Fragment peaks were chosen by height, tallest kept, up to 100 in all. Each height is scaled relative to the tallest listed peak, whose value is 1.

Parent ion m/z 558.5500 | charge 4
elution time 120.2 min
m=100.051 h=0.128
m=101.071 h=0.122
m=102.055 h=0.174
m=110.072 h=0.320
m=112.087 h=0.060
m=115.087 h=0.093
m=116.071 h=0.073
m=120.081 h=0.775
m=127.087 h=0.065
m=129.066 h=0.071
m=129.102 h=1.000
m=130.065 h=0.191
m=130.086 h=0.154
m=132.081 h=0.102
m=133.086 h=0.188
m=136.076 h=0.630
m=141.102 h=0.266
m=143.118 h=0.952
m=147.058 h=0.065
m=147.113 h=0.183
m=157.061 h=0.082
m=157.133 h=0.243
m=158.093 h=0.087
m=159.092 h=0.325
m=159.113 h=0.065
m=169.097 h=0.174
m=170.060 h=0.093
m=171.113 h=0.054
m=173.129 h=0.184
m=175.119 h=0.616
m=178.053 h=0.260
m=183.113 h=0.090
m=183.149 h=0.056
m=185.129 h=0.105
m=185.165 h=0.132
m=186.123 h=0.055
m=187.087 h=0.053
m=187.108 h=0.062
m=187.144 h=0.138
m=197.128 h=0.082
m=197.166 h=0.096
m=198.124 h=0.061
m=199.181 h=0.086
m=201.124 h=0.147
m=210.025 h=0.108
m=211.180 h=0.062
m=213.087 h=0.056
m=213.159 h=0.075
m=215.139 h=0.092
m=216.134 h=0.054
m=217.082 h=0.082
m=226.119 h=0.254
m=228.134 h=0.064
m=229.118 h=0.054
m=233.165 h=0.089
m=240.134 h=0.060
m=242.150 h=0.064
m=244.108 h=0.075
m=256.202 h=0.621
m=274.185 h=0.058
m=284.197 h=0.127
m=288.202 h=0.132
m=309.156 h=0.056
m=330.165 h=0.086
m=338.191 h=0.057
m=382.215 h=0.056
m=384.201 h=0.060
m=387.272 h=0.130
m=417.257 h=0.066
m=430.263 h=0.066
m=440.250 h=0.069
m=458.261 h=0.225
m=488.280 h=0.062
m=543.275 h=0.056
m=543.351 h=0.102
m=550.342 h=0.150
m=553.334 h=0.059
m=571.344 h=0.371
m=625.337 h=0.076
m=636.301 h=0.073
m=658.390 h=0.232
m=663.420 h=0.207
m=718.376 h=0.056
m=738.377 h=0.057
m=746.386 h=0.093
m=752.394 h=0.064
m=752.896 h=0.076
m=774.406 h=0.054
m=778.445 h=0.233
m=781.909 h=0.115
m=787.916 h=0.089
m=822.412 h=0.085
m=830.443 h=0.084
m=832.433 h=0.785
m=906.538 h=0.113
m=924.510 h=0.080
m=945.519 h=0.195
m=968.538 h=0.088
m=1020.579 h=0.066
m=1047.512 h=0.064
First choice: KSELLPAGWN[+0.9840]NNKDLYVLR 40%; or KSELLPAGWNN[+0.9840]NKDLYVLR 40%; or KSELLPAGWNNN[+0.9840]KDLYVLR 10%; or KSELLPAGWNNNKDLYVLR at M+1 10%
Identified fragments (best match): {"832.433": "b15-H2O++", "136.076": "imm Y", "175.119": "y1+", "571.344": "b5+", "159.092": "imm W", "226.119": "internal-PAG", "778.445": "y6+", "458.261": "b4+", "663.420": "y5+", "102.055": "imm E", "550.342": "y4+", "288.202": "y2+", "387.272": "y3+", "906.538": "y7+", "543.351": "a5+", "158.093": "y1-NH3+", "330.165": "internal-SEL", "822.412": "y14-NH3++", "625.337": "y10++", "440.250": "b4-H2O+", "1020.579": "y8+", "198.124": "b2-H2O+", "112.087": "imm R-NH3", "553.334": "b5-H2O+", "738.377": "y12-NH3++", "718.376": "y11++", "216.134": "b2+"}

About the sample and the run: Biological source: Homo sapiens. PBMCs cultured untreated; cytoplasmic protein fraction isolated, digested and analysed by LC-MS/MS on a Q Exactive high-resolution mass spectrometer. Cleaved with trypsin. The fragments were produced by HCD.